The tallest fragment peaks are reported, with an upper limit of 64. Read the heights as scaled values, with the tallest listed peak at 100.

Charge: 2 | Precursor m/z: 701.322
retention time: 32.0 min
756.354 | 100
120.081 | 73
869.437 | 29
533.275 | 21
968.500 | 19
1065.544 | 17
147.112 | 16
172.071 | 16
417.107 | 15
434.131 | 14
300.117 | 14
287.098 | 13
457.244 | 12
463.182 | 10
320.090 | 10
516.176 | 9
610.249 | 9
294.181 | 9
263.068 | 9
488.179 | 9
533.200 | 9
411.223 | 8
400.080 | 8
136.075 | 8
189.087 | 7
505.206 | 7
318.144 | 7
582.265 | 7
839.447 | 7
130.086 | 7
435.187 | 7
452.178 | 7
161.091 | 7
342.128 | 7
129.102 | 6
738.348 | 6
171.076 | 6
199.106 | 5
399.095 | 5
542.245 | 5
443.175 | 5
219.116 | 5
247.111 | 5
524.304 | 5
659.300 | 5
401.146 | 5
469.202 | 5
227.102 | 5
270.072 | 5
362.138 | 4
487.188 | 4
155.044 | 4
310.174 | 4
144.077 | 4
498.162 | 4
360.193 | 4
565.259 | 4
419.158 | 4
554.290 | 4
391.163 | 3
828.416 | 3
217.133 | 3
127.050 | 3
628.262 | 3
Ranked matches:
1. NGDM[+15.9949]VIPSDYFK (confidence 0.99)
Modifications: oxidation on M4
Calculated monoisotopic mass: 1400.6282 Da
Matched intensity: 70%
Bond coverage: 9 of 11
Protein: Neogenin (NEO1, Q92859)
Position in protein: 377-388
Organism: Homo sapiens
Neutral mass: 1400.629 Da
Order taken from the database: N1-G2, S8-D9
Explained peaks: y1 = 147.112, y2 = 294.181, y3 = 457.244, y5 = 659.300, y6 = 756.354, y7 = 869.437, y8 = 968.500, b2 = 172.071, b3 = 287.098, b4 = 434.131, b5 = 533.200, y1-H2O = 129.102, y1-NH3 = 130.086, y6-H2O = 738.348, b2-NH3 = 155.044, b3-NH3 = 270.072, b4-NH3 = 417.107, b5-CH4SO = 469.202, b5-NH3 = 516.176, a2 = 144.077, a5 = 505.206, internal-M[+15.9949]V-CO = 219.116, internal-M[+15.9949]V = 247.111, internal-DM[+15.9949] = 263.068, internal-PSD = 300.117, internal-GDM[+15.9949] = 320.090, internal-M[+15.9949]VI = 360.193, internal-DM[+15.9949]V = 362.138, internal-GDM[+15.9949]V = 419.158, internal-PSDY = 463.182, internal-PSDYF = 610.249, immonium F = 120.081, immonium Y = 136.075

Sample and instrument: Derived from Homo sapiens. How were the ions fragmented? By HCD.